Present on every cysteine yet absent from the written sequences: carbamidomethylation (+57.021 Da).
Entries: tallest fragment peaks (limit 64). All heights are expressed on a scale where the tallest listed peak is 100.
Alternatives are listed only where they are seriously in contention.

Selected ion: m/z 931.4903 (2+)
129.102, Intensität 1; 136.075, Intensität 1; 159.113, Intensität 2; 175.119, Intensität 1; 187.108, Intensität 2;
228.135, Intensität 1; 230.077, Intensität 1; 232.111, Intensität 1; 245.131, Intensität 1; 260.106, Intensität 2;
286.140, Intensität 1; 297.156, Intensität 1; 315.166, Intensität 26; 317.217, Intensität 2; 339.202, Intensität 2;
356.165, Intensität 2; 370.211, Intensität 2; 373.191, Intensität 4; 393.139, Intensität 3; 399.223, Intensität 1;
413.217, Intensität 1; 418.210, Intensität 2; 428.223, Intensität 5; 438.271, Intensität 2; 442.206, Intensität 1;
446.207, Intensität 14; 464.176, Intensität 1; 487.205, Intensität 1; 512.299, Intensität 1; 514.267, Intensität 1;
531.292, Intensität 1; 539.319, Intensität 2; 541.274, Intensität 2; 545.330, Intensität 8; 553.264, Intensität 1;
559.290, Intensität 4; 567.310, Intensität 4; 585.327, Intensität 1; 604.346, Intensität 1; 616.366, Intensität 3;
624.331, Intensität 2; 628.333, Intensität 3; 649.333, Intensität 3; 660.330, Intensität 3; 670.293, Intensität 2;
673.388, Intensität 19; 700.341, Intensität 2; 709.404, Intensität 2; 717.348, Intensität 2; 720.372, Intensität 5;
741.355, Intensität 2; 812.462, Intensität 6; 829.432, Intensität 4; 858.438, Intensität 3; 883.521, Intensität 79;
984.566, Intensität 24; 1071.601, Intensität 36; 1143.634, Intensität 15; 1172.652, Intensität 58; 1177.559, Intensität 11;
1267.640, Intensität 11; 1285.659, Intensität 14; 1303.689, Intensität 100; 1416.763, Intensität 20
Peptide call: SVQMIMTSTPIGAVEGLK - secure
Cleavages seen: 12 of 17 | From protein: 3-hydroxyacyl-CoA dehydrogenase (PPAR00522_LOCUS4198, A0A7S0UTE4) | Location: 156-173 | Precursor neutral mass: 1860.966 Da
Peak annotations: y3 at 317.217 | y5 at 545.330 | y6 at 616.366 | y7 at 673.388 | y9 at 883.521 | y10 at 984.566 | y11 at 1071.601 | y12 at 1172.652 | y13 at 1303.689 | y14 at 1416.763 | b2 at 187.108 | b3 at 315.166 | b4 at 446.207 | b5 at 559.290 | y1-H2O at 129.102 | y16-H2O(2+) at 829.432 | b3-H2O at 297.156 | b5-H2O at 541.274 | a2 at 159.113 | a4 at 418.210 | a5 at 531.292 | internal VQ at 228.135 | internal QM-CO at 232.111 | internal MI at 245.131 | internal QM at 260.106 | internal STP at 286.140 | internal PIGA at 339.202 | internal QMI at 373.191 | internal STPI at 399.223 | internal PIGAV at 438.271 | internal PIGAVE at 567.310

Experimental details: Source species: Polytomella sp. SAG 198.80. Digestion was done with trypsin. Instrument for these spectra: Q Exactive HF.